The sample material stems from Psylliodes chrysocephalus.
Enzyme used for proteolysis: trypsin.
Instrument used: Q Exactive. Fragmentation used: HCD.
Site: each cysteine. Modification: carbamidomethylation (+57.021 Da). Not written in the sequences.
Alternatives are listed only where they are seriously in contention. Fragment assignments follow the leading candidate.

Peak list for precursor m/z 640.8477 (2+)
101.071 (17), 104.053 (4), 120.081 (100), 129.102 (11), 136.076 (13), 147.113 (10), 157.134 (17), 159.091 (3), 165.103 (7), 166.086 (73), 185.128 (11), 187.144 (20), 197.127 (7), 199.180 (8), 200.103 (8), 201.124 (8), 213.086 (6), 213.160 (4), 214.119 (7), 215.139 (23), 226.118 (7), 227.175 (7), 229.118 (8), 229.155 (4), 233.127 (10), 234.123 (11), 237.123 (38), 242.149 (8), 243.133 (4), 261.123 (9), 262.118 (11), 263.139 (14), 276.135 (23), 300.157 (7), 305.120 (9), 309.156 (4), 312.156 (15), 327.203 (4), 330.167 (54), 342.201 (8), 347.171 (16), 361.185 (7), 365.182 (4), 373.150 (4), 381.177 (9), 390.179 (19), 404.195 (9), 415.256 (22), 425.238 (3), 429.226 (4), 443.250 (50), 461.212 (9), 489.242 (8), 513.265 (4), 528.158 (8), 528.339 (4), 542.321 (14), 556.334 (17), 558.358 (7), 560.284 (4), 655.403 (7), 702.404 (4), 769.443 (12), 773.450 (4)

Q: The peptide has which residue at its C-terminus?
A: F, phenylalanine.

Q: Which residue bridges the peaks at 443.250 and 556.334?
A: The peaks are 113.084 apart, matching leucine or isoleucine (L/I) with residue mass 113.084.

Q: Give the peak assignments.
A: y1 at 166.086, y2 at 237.123, y3 at 365.182, b2 at 215.139, b3 at 330.167, b4 at 443.250, b5 at 556.334, b6 at 655.403, b7 at 769.443, y3-H2O at 347.171, b2-H2O at 197.127, b3-H2O at 312.156, b4-H2O at 425.238, a2 at 187.144, a4 at 415.256, a5 at 528.339, LI-CO internal at 199.180, QA internal at 200.103, DL-CO internal at 201.124, IV internal at 213.160, VN internal at 214.119, LI internal at 227.175, DL internal at 229.118, NF-CO internal at 234.123, NF internal at 262.118, FQ internal at 276.135, IVN internal at 327.203, DLI internal at 342.201, VNF internal at 361.185, NFQ internal at 390.179, NFQA internal at 461.212, imm. Q at 101.071, imm. F at 120.081

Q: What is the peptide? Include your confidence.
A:
* ITDLIVNFQAF [0.99]